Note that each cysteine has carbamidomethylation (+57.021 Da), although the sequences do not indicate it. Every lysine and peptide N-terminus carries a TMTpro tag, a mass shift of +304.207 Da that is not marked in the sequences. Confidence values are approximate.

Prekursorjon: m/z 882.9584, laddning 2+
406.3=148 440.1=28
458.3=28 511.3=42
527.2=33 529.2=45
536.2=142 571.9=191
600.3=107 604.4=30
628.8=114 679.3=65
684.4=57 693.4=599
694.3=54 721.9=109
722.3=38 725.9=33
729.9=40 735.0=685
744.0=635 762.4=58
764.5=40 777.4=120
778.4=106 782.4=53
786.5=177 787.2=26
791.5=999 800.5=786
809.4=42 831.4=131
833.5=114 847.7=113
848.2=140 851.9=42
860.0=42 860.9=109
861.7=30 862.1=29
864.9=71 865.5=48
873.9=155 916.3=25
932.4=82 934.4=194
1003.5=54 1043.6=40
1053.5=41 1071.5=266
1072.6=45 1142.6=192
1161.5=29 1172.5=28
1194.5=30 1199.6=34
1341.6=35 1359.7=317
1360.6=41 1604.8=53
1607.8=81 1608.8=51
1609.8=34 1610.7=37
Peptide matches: {"TPTGTATHAGGETLF": "almost certain"}
Modifications: only the fixed ones; Molecular formula: C71[13C]7H122N18[15N]2O26; Theoretical neutral mass: 1763.9015 Da; Intensity explained: 75%; Source protein: Choice-of-anchor A family protein (KY5_0764, A0A291Q2F1); Protein positions: 214-228; Taxon: Streptomyces formicae; Residues the ladder does not order: P2-T3, G4-T5
Annotated peaks: 406.3 = b1; 536.2 = b8++; 571.9 = b9++; 600.3 = b10++; 604.4 = b3; 628.8 = b11++; 693.4 = b12++; 735.0 = b13-H2O++; 744.0 = b13++; 762.4 = b5; 791.5 = b14-H2O++; 800.5 = b14++; 831.4 = y8; 833.5 = b6; 873.9 = parent-H2O++; 932.4 = y9; 934.4 = b7; 1003.5 = y10; 1043.6 = a8; 1053.5 = b8-H2O; 1071.5 = b8; 1072.6 = b8 13C; 1142.6 = b9; 1161.5 = y12; 1199.6 = b10; 1341.6 = y14-H2O; 1359.7 = y14; 1360.6 = y14 13C

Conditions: The material is from Streptomyces formicae. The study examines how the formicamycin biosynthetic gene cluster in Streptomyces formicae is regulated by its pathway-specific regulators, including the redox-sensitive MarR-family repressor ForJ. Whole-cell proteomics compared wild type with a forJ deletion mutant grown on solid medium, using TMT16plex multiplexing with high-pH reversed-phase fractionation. Recorded for this sample: material: whole-cell biomass; medium: SFM agar; time: 5 days growth. enzyme=trypsin. These are CID spectra acquired on Orbitrap Eclipse. Low-resolution MS/MS; allow 0.5 m/z on fragment masses.